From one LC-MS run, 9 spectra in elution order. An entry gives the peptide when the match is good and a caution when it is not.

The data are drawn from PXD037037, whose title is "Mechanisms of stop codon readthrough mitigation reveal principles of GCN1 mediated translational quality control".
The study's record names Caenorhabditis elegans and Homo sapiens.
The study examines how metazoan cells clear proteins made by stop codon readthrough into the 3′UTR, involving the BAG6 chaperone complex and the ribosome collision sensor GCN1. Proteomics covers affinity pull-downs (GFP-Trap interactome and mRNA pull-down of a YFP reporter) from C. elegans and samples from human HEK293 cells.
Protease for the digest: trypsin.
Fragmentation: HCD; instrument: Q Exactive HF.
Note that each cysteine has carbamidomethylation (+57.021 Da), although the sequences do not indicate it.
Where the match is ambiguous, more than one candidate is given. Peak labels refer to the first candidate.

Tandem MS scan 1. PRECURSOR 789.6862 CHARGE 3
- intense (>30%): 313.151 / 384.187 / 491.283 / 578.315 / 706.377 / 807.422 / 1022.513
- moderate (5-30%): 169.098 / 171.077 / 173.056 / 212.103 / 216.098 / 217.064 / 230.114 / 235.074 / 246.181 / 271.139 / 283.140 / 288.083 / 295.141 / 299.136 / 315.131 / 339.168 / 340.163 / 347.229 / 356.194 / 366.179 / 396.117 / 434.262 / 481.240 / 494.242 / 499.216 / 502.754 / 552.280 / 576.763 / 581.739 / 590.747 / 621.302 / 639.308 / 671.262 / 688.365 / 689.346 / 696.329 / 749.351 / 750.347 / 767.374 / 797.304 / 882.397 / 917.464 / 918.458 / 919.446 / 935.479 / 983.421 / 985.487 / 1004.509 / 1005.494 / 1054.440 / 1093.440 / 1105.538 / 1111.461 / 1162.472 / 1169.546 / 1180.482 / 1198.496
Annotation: no ion series assigned
Candidate: no confident match

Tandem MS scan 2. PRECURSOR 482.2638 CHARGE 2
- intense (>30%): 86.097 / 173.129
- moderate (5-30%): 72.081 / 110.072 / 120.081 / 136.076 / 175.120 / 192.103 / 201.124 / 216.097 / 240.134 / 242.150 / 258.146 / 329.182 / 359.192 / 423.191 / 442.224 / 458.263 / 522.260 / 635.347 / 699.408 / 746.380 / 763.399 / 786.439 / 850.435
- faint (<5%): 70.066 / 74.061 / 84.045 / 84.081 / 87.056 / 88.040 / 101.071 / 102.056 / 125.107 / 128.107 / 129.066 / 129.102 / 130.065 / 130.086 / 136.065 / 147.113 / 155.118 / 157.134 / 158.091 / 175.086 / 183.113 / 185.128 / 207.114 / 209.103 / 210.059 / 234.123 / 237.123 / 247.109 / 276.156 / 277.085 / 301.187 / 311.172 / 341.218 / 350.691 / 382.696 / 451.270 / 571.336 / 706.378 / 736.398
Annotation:
72.081  imm V
84.045  imm E-18
84.081  imm K-17
86.097  imm L/I
101.071  internal GA-28
102.056  imm E
129.066  internal GA
129.102  y1-18
130.086  y1-17
147.113  y1
157.134  internal AI-28
173.129  a2
183.113  b2-18
185.128  internal AI
201.124  b2
216.097  internal SGA
240.134  b3-18
242.150  internal GAI
258.146  b3
276.156  y2
277.085  internal M[+15.9949]E
301.187  a4
311.172  b4-18
329.182  b4
341.218  internal GAIV
359.192  y3-64
423.191  y3
458.263  y4-64
522.260  y4
635.347  y5
699.408  y7-64
706.378  y6
746.380  y7-17
763.399  y7
786.439  y8-64
850.435  y8
Candidate: LSGAIVM[+15.9949]EK
Posterior probability: 0.90
Chemical formula: C41H74N10O14S
Theoretical neutral mass: 962.5107 Da
Precursor error: +2.5 ppm
Explained intensity: 73%

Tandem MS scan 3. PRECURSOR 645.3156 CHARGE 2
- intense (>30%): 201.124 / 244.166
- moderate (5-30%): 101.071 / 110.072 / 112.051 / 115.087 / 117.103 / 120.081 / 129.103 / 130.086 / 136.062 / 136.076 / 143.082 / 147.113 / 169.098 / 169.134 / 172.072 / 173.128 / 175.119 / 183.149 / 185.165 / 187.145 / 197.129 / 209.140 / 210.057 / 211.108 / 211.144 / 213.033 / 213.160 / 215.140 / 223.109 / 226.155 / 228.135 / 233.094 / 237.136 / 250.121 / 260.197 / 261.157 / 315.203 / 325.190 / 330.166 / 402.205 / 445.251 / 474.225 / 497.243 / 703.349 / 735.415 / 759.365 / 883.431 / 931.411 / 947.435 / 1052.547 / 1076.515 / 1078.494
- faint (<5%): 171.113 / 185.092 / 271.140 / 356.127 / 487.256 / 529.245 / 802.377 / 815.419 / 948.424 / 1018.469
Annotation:
101.071  imm Q
136.076  imm Y
175.119  y1
187.145  a2
197.129  b2-18
215.140  b2
315.203  a3
325.190  b3-18
474.225  y7^2+
529.245  y8-18^2+
703.349  y5
883.431  y7-64
947.435  y7
Candidate: LTQPM[+15.9949]YYTTR
Posterior probability: 0.65

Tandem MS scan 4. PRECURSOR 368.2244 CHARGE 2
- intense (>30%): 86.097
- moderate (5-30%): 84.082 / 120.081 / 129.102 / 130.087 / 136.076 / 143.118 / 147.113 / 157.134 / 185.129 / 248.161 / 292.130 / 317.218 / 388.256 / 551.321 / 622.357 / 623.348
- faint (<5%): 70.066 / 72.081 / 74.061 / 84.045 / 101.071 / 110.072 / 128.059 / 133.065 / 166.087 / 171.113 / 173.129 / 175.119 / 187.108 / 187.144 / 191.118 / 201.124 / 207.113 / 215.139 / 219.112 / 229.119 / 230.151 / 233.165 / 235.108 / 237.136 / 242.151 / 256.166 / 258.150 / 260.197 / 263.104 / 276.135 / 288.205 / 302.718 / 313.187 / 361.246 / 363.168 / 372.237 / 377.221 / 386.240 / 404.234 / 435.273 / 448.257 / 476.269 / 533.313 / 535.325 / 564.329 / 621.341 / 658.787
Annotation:
84.082  imm K-17
86.097  imm L/I
129.102  y1-18
130.087  y1-17
136.076  imm Y
143.118  internal LG-28
147.113  y1
157.134  a2
171.113  internal LG
185.129  b2
187.108  y2-17
207.113  internal AY-28
235.108  internal AY
242.151  internal ALG
317.218  y3
388.256  y4
551.321  y5
622.357  y6
Candidate: LAYALGK
Posterior probability: 0.85
Chemical formula: C35H58N8O9
Theoretical neutral mass: 734.4327 Da
Precursor error: +2.1 ppm
Explained intensity: 66%
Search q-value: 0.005
Organism: Homo sapiens

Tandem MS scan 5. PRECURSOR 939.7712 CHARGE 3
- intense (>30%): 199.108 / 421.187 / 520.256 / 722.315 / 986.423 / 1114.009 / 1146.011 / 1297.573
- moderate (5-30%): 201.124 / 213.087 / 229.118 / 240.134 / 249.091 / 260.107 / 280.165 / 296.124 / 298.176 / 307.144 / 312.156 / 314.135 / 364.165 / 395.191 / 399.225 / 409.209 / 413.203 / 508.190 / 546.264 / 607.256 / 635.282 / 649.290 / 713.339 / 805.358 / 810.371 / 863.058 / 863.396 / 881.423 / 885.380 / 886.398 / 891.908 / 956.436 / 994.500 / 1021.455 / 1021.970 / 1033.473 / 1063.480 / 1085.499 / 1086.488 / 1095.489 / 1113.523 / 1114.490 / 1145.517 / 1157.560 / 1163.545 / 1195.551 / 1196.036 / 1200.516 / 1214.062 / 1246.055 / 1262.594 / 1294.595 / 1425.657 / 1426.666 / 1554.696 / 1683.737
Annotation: no ion series assigned
Candidate: none found

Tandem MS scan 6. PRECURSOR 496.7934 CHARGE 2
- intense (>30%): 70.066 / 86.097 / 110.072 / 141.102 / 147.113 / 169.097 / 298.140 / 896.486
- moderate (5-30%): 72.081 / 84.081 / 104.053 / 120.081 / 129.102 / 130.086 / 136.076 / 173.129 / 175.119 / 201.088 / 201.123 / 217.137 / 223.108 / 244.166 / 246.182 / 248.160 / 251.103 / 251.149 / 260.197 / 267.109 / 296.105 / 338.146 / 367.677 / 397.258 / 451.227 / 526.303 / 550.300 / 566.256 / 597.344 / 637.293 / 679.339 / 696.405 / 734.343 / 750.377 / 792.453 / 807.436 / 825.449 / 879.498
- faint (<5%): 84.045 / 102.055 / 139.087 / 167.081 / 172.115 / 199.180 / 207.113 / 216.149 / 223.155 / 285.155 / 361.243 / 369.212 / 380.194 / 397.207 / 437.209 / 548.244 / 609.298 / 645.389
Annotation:
84.081  imm K-17
86.097  imm L/I
120.081  imm F
129.102  y1-18
130.086  y1-17
147.113  y1
173.129  a2
201.123  b2
248.160  y2
285.155  internal NGL
361.243  y3
645.389  y6
792.453  y7
879.498  y8
Candidate: ISFNGLLTK
Posterior probability: 0.85
Chemical formula: C46H77N11O13
Theoretical neutral mass: 991.5702 Da
Precursor error: +2.0 ppm
Explained intensity: 27%
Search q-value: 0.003
Organism: Caenorhabditis elegans

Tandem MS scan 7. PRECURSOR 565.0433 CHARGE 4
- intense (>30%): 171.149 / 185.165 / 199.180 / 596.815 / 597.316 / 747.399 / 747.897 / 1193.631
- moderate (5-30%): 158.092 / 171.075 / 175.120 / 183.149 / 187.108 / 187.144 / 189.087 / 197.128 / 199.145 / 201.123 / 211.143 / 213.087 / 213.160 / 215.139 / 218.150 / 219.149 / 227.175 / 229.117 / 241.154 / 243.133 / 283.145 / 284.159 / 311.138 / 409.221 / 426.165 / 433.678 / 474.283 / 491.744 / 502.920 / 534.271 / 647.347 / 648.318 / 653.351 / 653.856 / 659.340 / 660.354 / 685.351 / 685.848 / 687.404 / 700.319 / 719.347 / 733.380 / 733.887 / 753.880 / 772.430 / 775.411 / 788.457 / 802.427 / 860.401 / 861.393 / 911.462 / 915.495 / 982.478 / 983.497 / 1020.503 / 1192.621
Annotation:
185.165  a2
201.123  y2-17
213.160  b2
218.150  y2
502.920  y14^3+
534.271  y5
648.318  y12-17^2+
685.351  y13^2+
685.848  y13^2+ isotope
753.880  y14^2+
775.411  y7
1020.503  b18^2+
Candidate: LVFYDIHGEGTHIQIMANAK
Posterior probability: 0.90
Chemical formula: C102H157N27O29S
Theoretical neutral mass: 2256.1361 Da
Precursor error: +3.5 ppm
Explained intensity: 17%
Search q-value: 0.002
Organism: Caenorhabditis elegans

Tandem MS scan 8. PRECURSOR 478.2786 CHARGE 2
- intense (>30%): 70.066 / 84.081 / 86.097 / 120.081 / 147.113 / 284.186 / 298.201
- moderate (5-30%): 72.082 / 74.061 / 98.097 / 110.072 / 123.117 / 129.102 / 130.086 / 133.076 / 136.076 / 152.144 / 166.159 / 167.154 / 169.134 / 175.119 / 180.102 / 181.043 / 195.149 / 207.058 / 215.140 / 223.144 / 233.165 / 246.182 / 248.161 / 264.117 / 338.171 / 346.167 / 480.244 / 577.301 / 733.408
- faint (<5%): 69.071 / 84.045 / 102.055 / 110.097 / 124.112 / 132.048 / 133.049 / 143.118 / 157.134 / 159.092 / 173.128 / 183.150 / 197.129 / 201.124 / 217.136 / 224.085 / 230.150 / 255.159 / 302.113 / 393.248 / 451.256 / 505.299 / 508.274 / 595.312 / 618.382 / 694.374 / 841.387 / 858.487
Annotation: no ion series assigned
Candidate: none found

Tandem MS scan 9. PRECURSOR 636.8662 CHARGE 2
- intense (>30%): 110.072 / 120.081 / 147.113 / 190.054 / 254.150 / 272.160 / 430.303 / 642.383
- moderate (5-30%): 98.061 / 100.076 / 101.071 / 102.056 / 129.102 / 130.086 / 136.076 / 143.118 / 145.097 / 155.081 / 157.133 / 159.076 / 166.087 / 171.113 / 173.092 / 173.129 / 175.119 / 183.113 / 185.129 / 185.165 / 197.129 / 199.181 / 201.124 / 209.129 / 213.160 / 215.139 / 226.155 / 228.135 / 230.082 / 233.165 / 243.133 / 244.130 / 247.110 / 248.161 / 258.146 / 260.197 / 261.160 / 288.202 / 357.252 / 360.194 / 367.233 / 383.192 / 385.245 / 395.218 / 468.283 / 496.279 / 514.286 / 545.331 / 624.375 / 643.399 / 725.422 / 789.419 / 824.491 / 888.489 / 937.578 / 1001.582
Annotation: no ion series assigned
Candidate: no reliable match